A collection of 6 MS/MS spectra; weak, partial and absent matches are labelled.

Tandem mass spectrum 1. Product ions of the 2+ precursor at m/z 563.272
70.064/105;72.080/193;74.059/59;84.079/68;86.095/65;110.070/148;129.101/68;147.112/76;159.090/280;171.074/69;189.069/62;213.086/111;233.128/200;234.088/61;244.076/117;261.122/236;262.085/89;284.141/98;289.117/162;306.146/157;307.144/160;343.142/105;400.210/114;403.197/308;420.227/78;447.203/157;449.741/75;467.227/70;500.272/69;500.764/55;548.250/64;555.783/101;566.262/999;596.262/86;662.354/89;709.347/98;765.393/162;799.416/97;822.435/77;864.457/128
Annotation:
765.393	y6
864.457	y7
262.085	b2
244.076	b2-18
343.142	b3-18
234.088	a2
72.080	immonium V
74.059	immonium T
86.095	immonium L/I
Sequence: C[Carbamidomethyl]TVSENFLR
Match probability: 0.65
Not ruled out: none

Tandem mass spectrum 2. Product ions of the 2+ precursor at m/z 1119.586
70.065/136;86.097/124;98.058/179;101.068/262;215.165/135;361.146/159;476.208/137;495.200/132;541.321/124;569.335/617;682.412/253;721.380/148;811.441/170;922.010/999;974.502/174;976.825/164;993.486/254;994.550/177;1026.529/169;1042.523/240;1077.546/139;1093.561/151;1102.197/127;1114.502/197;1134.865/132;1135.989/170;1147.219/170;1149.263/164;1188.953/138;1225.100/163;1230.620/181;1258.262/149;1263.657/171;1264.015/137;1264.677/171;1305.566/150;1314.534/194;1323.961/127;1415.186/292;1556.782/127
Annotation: no assignments
Sequence: none found

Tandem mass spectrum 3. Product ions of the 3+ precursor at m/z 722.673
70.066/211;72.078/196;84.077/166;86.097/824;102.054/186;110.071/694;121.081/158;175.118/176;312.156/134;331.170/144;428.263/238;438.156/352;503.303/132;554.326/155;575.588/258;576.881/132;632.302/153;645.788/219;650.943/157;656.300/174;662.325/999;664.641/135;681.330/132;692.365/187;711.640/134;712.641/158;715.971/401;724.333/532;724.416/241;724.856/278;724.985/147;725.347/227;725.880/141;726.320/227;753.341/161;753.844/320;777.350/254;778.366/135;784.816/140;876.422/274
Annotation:
175.118	y1
662.325	y5
777.350	y6
876.422	y7
645.788	b10^2
312.156	b3-18
70.066	immonium P
72.078	immonium V
86.097	immonium L/I
102.054	immonium E
110.071	immonium H
Sequence: LSELHC[Carbamidomethyl]DQLH[Carbamidomethyl]VDPENFR
Match probability: 0.20
Not ruled out: LSELH[Carbamidomethyl]C[Carbamidomethyl]DQLHVDPENFR (confidence 0.15)
Localization is not certain.

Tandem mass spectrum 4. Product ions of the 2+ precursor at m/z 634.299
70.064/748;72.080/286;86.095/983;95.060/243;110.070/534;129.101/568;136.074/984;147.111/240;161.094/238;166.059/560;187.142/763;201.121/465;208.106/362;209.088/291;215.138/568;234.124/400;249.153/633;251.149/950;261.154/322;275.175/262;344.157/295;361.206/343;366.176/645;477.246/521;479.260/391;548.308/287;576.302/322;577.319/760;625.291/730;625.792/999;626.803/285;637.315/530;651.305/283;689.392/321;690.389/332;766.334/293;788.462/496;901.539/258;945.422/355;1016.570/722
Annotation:
147.111	y1
261.154	y2
651.305	y5
766.334	y6
129.101	y1-18
208.106	b2-18
209.088	b2-17
625.291	p-18^2
625.792	p-17^2
70.064	immonium P
86.095	immonium L/I
136.074	immonium Y
Sequence: QPYLDDFQNK
Match probability: 0.70
Not ruled out: none

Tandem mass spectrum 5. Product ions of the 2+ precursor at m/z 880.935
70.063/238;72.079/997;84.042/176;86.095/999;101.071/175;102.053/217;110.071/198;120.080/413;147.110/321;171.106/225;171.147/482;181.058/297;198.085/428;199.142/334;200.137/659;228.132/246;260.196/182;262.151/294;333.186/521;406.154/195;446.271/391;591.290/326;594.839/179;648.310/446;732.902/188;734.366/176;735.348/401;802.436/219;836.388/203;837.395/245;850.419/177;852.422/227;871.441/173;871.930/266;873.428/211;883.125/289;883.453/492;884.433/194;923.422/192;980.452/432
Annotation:
262.151	y2
333.186	y3
446.271	y4
802.436	y7
852.422	y15^2
228.132	b3
200.137	a3
871.930	p-18^2
86.095	immonium L/I
Sequence: GLGTD[Carbamidomethyl]EDTLNEILASR
Match probability: 0.15
Not ruled out: GLGTDE[Carbamidomethyl]DTLNEILASR (confidence 0.15); GLGTDED[Carbamidomethyl]TLNEILASR (confidence 0.10)
Localization is not certain.

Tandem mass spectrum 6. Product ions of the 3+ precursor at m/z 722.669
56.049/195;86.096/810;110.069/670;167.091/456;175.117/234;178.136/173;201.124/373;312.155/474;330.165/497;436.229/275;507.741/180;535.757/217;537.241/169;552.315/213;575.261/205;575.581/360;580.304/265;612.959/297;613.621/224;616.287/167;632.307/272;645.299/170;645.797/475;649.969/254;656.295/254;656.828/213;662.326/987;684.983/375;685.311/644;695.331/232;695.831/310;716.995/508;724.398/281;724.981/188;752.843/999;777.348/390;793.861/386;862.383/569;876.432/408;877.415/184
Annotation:
175.117	y1
436.229	y3
662.326	y5
777.348	y6
876.432	y7
535.757	y8^2
793.861	y12^2
862.383	y13^2
201.124	b2
330.165	b3
580.304	b5
645.797	b10^2
695.331	b11^2
752.843	b12^2
645.299	y5-17
312.155	b3-18
552.315	a5
716.995	p-17^3
86.096	immonium L/I
110.069	immonium H
695.831	b11^2 isotope
Sequence: LSELHC[Carbamidomethyl]DQLH[Carbamidomethyl]VDPENFR
Match probability: 0.70
Not ruled out: none

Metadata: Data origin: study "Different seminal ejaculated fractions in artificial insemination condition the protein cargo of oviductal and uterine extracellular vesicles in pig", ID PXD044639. The sample was taken from Sus scrofa domesticus. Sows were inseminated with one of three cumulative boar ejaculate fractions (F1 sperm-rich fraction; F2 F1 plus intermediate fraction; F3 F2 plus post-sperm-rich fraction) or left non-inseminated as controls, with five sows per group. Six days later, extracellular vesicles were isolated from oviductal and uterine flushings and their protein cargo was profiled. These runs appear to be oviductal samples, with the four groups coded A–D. Digestion was done with trypsin. The method of fragmentation was CID.